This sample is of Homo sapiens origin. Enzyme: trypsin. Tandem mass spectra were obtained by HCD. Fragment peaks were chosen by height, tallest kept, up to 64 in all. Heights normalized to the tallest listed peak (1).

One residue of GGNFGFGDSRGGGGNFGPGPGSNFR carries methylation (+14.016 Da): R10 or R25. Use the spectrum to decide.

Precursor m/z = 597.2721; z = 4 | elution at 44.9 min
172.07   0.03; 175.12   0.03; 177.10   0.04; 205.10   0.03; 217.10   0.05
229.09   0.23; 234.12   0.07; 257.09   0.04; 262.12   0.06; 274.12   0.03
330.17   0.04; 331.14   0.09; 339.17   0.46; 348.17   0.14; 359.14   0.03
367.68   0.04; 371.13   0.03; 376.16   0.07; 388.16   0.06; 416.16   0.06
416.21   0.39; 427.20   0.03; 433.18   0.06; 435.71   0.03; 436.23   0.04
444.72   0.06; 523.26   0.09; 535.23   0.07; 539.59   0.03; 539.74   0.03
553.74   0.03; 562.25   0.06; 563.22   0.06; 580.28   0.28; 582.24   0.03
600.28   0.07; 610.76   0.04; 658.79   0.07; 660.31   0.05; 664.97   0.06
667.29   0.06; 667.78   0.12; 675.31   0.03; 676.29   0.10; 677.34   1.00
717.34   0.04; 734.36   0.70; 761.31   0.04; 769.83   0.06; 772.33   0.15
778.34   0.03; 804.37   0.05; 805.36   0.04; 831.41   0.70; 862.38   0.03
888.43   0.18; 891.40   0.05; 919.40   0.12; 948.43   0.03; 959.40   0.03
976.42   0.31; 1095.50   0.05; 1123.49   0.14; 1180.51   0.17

The modification is on R10: GGNFGFGDSR(+14.02)GGGGNFGPGPGSNFR. The assignment to R10 agrees with y6 at 677.34, y7 at 734.36 and y8 at 831.41, while the assignment to R25 does not.

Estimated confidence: confident
Annotated peaks:
| m/z | ion |
|---|---|
| 175.12 | y1 +R |
| 436.23 | y3 +NF |
| 523.26 | y4 +S |
| 580.28 | y5 +G |
| 677.34 | y6 +P |
| 339.17 | y6^2 |
| 734.36 | y7 +G |
| 367.68 | y7^2 |
| 831.41 | y8 +P |
| 416.21 | y8^2 |
| 888.43 | y9 +G |
| 444.72 | y9^2 |
| 229.09 | b3 +GGN |
| 376.16 | b4 +F |
| 433.18 | b5 +G |
| 1123.49 | b12 |
| 562.25 | b12^2 |
| 1180.51 | b13 +G |
| 676.29 | b15^2 +GN |
| 778.34 | b17^2 +FG |
| 660.31 | y6-NH3 |
| 330.17 | y6-H2O^2 |
| 717.34 | y7-NH3 |
| 435.71 | y9-H2O^2 |
| 359.14 | b4-NH3 |
| 416.16 | b5-NH3 |
| 563.22 | b6-NH3 |
| 553.74 | b12-NH3^2 |
| 582.24 | b13-NH3^2 |
| 610.76 | b14-NH3^2 |
| 667.29 | b15-H2O^2 |
| 667.78 | b15-NH3^2 |
| 769.83 | b17-NH3^2 |
| 348.17 | a4 |
| 1095.50 | a12 |
| 172.07 | int. GN |
| 177.10 | int. FG-CO |
| 205.10 | int. FG |
| 234.12 | int. NF-CO |
| 262.12 | int. NF |